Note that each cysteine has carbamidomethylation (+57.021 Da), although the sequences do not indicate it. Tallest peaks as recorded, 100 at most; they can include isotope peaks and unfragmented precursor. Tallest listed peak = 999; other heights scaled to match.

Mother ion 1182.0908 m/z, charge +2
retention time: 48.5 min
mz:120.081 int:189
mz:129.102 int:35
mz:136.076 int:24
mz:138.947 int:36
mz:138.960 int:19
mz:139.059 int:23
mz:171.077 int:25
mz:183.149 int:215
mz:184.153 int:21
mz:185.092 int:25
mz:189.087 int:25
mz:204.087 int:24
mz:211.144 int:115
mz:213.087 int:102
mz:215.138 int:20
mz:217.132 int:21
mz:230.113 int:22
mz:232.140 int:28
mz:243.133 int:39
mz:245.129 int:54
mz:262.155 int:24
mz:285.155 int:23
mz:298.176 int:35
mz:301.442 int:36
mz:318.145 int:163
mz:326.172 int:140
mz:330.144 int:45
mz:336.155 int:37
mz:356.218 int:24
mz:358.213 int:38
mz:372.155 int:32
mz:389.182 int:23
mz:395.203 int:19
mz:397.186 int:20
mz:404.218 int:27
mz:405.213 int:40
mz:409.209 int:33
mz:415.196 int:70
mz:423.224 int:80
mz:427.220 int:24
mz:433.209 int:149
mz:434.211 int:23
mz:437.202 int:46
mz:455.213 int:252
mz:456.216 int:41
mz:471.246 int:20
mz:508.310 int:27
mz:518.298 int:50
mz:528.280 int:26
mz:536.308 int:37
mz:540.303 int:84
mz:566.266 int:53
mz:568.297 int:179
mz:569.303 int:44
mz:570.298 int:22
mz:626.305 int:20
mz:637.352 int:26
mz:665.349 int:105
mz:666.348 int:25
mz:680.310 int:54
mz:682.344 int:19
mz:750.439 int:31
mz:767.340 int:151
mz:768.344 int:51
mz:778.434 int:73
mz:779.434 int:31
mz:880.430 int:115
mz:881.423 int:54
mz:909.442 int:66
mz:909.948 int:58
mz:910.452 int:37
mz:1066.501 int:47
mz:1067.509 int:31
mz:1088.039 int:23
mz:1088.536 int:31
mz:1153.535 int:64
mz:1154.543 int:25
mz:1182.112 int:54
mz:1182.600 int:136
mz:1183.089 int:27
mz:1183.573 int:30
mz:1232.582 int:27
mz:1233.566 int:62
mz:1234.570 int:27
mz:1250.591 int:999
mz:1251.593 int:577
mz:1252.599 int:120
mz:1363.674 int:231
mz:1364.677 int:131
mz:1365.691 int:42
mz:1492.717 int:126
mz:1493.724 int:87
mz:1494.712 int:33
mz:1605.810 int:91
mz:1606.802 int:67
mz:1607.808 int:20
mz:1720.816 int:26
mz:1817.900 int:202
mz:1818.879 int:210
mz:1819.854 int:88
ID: no reliable match
Observed mass: 2362.167 Da

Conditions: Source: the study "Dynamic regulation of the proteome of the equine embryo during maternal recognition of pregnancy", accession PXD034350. Sample origin: Equus caballus. The sample: material: embryo (conceptus). Proteolytic enzyme: trypsin. Measured on Q Exactive HF (HCD).